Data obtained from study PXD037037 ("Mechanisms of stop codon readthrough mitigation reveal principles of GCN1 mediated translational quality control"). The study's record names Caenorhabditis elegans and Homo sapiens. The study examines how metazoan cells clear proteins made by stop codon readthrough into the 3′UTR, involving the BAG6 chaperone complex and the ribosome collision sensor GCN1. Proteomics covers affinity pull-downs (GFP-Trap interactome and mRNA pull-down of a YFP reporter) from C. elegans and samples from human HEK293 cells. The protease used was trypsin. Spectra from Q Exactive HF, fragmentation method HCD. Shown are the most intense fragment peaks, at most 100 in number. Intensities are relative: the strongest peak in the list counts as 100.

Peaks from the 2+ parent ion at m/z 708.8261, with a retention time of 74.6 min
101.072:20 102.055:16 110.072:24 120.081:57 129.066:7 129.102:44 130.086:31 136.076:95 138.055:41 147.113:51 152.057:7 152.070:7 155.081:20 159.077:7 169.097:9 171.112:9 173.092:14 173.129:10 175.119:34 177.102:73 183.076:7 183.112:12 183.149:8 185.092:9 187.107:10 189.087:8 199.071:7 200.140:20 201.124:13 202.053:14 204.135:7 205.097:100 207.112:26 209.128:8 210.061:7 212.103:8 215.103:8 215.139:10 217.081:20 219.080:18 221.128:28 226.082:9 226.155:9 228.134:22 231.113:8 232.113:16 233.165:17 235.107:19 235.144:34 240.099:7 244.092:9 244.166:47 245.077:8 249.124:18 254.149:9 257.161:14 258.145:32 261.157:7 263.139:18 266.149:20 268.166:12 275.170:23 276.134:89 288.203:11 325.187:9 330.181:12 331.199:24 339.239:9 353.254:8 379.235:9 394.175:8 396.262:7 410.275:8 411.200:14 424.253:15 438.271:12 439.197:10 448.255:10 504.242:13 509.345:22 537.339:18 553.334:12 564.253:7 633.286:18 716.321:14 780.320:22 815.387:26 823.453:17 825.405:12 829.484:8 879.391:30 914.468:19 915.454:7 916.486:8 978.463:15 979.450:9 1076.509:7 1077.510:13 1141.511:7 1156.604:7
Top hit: GFAYVVM(ox)ENDQK
Match probability: 0.99
Mods: oxidation on M7
Chemical formula: C62H93N15O21S
Monoisotopic mass: 1415.6391 Da
Precursor mass error: -1.0 ppm
Matched intensity: 44%
Source protein: Spliceosome associated factor 3, U4/U6 recycling protein (sart-3, Q17430)
Location: 633-644
Measured neutral mass: 1415.638 Da
Order taken from the database: G1-F2, N9-D10
Ion assignments:
147.113: y1 +K
275.170: y2 +Q
504.242: y4 +ND
633.286: y5 +E
780.320: y6 +M(ox)
879.391: y7 +V
978.463: y8 +V
1141.511: y9 +Y
205.097: b2 +GF
276.134: b3 +A
439.197: b4 +Y
129.102: y1-18
130.086: y1-17
257.161: y2-18
258.145: y2-17
716.321: y6-64
815.387: y7-64
177.102: a2
411.200: a4
101.072: imm Q
102.055: imm E
120.081: imm F
136.076: imm Y